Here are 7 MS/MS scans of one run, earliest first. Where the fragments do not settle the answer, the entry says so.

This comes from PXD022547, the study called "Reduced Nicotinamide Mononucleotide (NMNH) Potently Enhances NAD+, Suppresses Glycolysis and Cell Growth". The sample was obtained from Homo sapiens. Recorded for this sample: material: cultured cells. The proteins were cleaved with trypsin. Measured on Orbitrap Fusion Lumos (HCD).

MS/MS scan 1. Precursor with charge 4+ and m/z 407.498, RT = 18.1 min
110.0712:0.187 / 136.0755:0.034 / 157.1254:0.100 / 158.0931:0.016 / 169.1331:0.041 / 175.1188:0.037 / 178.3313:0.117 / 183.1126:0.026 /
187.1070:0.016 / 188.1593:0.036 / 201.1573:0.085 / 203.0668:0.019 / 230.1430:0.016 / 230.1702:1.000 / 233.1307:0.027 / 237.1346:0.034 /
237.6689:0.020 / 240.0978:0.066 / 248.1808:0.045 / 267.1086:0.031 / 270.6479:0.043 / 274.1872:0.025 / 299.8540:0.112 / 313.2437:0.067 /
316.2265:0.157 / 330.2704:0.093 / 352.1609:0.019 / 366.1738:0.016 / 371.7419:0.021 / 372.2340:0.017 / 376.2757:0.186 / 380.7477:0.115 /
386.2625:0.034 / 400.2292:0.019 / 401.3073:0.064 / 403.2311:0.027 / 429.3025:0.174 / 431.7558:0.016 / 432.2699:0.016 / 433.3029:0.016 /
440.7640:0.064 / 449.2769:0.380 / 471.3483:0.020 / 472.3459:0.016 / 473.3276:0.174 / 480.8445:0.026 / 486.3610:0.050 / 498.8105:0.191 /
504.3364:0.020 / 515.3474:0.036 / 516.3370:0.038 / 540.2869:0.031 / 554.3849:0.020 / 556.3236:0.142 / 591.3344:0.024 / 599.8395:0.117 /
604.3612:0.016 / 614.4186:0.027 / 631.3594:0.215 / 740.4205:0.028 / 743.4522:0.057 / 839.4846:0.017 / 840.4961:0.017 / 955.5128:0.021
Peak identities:
230.1702  intact tag
449.2769  y5^2
631.3594  b4
498.8105  y6^2
110.0712  imm(H)
376.2757  y1
429.3025  b2
316.2265  y3^2
556.3236  y7^2
599.8395  y8^2
380.7477  y4^2
299.8540  y5^3
330.2704  a1
440.7640  y5-17^2
401.3073  a2
516.3370  b3
515.3474  y2-17
237.1346  int. VH
267.1086  int. HE
614.4186  y3-17
371.7419  y4-18^2
203.0668  int. SD
400.2292  y8^3
352.1609  int. DVH
372.2340  y4-17^2
Top hit: K(+229.16)ASDVHEVRK(+229.16)
P(correct): 95%

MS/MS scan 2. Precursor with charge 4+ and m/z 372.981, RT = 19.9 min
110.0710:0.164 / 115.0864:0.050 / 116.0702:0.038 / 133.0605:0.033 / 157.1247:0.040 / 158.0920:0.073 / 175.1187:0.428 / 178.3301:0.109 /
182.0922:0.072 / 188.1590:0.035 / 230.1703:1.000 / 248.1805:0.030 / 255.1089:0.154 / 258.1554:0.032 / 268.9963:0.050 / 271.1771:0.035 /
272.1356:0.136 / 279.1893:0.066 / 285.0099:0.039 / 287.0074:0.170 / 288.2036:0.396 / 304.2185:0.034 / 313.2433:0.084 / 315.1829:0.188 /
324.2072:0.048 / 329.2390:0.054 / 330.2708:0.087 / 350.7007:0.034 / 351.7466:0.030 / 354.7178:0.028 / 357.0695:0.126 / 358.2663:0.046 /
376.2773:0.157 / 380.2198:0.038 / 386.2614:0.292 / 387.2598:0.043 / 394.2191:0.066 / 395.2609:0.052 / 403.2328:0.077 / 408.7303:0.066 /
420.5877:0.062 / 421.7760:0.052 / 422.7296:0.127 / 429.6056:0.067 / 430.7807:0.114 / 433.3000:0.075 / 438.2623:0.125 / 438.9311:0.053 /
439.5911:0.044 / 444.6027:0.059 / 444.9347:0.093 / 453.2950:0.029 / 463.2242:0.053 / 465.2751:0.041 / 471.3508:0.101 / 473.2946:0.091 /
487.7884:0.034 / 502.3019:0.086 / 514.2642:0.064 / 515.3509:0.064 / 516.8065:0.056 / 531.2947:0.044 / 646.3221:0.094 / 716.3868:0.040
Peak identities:
230.1703  intact tag
175.1187  y1
386.2614  y5-18^2
315.1829  b4^2
422.7296  b7^2
430.7807  y6^2
158.0920  y1-17
394.2191  b6^2
515.3509  y2-17
516.8065  y8^2
438.9311  b9^3
395.2609  y5^2
421.7760  y6-18^2
350.7007  b5^2
351.7466  y4^2
Top hit: (+229.16)-GR(+14.02)GDASGLK(+229.16)R
P(correct): 85%
Close rivals: other (15%)

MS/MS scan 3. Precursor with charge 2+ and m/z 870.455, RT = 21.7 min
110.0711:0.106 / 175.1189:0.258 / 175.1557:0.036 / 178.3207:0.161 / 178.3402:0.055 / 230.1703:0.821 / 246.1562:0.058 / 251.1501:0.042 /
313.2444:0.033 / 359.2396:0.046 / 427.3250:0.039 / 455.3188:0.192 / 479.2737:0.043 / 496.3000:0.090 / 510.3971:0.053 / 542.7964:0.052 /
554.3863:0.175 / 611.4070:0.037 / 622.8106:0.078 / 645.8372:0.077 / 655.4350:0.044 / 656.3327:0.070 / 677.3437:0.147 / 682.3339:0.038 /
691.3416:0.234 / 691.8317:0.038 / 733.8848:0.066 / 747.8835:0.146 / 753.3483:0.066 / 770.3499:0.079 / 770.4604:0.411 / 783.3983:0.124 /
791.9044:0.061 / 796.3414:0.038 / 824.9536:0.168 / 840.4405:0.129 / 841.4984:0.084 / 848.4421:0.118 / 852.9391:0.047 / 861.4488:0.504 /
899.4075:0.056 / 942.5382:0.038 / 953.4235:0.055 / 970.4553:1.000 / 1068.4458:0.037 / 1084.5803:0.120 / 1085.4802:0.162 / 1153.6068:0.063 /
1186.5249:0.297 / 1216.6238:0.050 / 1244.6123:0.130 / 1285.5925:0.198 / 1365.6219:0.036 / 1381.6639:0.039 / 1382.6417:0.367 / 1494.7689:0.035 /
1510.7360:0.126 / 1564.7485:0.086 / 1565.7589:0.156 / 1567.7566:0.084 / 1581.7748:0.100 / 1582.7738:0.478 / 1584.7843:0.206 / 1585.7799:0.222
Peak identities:
970.4553  y8
230.1703  intact tag
861.4488  parent-18^2
770.4604  b5
1382.6417  y12
1186.5249  y10
175.1189  y1
691.3416  b10^2
1285.5925  y11
455.3188  b2
554.3863  b3
1085.4802  y9
747.8835  b11^2
1244.6123  b9
783.3983  b12^2
1084.5803  b8
110.0711  imm(H)
496.3000  y4
841.4984  b6
622.8106  b9^2
656.3327  y5
753.3483  y6-17
246.1562  y2
899.4075  y7
953.4235  y8-17
542.7964  b8^2
1216.6238  a9
359.2396  y3
655.4350  b4
479.2737  y4-17
251.1501  int. HL
1381.6639  b10
427.3250  a2
691.8317  y12^2
682.3339  b10-18^2
1068.4458  y9-17
1365.6219  y12-17
1494.7689  b11
Top hit: (+229.16)-KPVTDAENC(+57.02)HLAR
P(correct): 85%
Close rivals: K(+229.16)PVTDAENC(+57.02)HLAR (15%)
The peaks do not settle the modification site.

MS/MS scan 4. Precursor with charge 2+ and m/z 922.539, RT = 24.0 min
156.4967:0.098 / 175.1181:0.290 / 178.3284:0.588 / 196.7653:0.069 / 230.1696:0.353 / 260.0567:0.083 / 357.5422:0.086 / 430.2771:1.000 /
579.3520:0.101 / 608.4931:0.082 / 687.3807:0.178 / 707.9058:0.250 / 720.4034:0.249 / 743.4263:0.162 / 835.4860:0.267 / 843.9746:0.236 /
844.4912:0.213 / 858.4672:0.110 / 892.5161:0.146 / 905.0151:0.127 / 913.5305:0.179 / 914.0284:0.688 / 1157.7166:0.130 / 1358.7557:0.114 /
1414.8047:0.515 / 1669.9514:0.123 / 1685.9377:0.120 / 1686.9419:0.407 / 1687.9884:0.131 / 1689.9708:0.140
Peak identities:
430.2771  y4
914.0284  parent-17^2
1414.8047  b9
230.1696  intact tag
175.1181  y1
835.4860  b12^2
707.9058  b9^2
913.5305  parent-18^2
687.3807  y7
743.4263  b10^2
1157.7166  b6
1669.9514  b12
1358.7557  y11
579.3520  b6^2
Top hit: (+229.16)-KQGK(+229.16)QEAADAALR
P(correct): 40%
Close rivals: K(+229.16)QGK(+229.16)QEAADAALR (25%); other (35%)
The peaks do not settle the modification site.

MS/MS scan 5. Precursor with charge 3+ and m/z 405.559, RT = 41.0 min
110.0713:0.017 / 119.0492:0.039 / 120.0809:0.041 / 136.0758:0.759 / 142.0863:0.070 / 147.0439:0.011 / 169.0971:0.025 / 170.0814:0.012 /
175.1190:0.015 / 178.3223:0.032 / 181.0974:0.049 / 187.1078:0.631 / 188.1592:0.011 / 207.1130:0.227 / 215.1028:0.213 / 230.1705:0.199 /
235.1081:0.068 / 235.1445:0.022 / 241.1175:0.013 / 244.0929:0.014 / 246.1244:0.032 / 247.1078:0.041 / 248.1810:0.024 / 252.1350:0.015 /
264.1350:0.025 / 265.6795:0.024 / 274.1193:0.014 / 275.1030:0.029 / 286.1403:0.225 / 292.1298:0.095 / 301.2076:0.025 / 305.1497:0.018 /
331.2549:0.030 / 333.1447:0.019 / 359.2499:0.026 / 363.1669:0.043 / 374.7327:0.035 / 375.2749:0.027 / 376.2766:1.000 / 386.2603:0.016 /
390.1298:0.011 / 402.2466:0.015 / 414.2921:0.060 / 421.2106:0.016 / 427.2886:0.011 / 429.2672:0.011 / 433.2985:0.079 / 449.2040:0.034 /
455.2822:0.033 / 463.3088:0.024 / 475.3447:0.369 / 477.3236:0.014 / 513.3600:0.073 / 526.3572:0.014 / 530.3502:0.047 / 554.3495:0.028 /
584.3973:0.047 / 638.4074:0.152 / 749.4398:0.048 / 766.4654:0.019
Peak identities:
376.2766  y1
136.0758  imm(Y)
187.1078  a2
475.3447  y2
207.1130  int. AY-28
286.1403  b3
215.1028  b2
230.1705  intact tag
638.4074  y3
292.1298  int. YQ
235.1081  int. AY
749.4398  y4-17
363.1669  int. AYQ
449.2040  b4
359.2499  y1-17
264.1350  int. YQ-28
766.4654  y4
421.2106  a4
Top hit: DVAYQYVK(+229.16)
P(correct): 99%

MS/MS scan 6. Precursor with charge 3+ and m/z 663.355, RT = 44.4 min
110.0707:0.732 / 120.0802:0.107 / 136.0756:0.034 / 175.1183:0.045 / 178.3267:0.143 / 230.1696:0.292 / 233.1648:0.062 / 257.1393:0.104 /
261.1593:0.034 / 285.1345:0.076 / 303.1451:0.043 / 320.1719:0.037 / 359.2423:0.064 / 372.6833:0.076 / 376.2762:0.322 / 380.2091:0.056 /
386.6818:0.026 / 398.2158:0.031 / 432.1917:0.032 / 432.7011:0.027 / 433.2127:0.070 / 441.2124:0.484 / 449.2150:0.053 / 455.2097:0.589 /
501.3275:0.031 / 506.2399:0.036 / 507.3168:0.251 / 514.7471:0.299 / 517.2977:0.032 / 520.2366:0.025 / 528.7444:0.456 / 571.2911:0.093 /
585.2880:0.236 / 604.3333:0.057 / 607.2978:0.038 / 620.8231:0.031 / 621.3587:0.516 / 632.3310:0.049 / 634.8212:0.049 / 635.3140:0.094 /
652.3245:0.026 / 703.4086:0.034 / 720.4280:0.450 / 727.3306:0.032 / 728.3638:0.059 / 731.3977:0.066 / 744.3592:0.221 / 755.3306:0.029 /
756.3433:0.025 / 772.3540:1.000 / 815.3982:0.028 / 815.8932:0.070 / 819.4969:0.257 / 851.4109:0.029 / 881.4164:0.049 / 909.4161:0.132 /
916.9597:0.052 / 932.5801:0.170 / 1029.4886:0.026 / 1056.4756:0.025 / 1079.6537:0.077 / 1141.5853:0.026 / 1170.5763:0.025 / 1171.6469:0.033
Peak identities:
772.3540  b5
110.0707  imm(H)
455.2097  b6^2
621.3587  y3
528.7444  b7^2
720.4280  y4
376.2762  y1
230.1696  intact tag
819.4969  y5
507.3168  y2
585.2880  b8^2
744.3592  a5
932.5801  y6
909.4161  b6
120.0802  imm(F)
257.1393  int. HF-28
1079.6537  y7
285.1345  int. HF
233.1648  int. FL-28
604.3333  y3-17
449.2150  b3
881.4164  a6
634.8212  b9^2
303.1451  b2-17
320.1719  b2
261.1593  int. FL
703.4086  y4-17
136.0756  imm(Y)
432.1917  b3-17
398.2158  int. HFL
755.3306  b5-17
386.6818  b5^2
1056.4756  b7
Top hit: YREWHHFLVVNMK(+229.16)
P(correct): 99%

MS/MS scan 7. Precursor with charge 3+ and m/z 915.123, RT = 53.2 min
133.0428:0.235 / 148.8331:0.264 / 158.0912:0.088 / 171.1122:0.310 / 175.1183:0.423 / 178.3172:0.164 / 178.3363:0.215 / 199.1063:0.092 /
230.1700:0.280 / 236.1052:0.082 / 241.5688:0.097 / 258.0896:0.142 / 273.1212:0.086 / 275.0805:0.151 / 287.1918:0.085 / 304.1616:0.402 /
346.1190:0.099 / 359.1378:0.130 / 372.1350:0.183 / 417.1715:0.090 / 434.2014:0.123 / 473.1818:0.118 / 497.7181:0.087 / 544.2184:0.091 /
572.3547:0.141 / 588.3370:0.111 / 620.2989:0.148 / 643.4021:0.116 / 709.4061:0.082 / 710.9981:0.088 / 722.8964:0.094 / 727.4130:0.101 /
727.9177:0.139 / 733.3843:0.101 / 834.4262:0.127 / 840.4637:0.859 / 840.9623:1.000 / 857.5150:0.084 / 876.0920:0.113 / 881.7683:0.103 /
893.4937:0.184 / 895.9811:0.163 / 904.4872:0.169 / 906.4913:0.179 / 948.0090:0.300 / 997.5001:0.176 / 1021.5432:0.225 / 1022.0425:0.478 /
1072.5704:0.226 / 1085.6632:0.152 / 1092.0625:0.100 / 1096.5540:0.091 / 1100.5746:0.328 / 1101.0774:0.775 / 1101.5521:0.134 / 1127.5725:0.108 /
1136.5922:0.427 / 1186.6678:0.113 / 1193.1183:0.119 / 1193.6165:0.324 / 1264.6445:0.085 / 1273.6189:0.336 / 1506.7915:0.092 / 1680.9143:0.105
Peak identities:
840.9623  y13^2 M+1
840.4637  y13^2
1101.0774  y18^2 M+1
1022.0425  y16^2 M+1
175.1183  y1
1100.5746  y18^2
1193.6165  y20^2 M+1
171.1122  a2
948.0090  y15^2
230.1700  intact tag
133.0428  imm(C(cam))
1021.5432  y16^2
372.1350  int. PC(+57.02)N
997.5001  y9
904.4872  y14^2
895.9811  y14-17^2
620.2989  y6
727.9177  y11^2 M+1
359.1378  b3
834.4262  y8
434.2014  y4
1193.1183  y20^2
473.1818  b4
1127.5725  y19-17^2
733.3843  y7
727.4130  y11^2
1092.0625  y18-17^2
346.1190  int. C(+57.02)NA
199.1063  b2
544.2184  b5
1096.5540  y10
417.1715  y4-17
158.0912  y1-17
273.1212  y2-17
Top hit: TPC(+57.02)NAGTFSQPEK(+229.16)VYTLSVSGDR
P(correct): 99%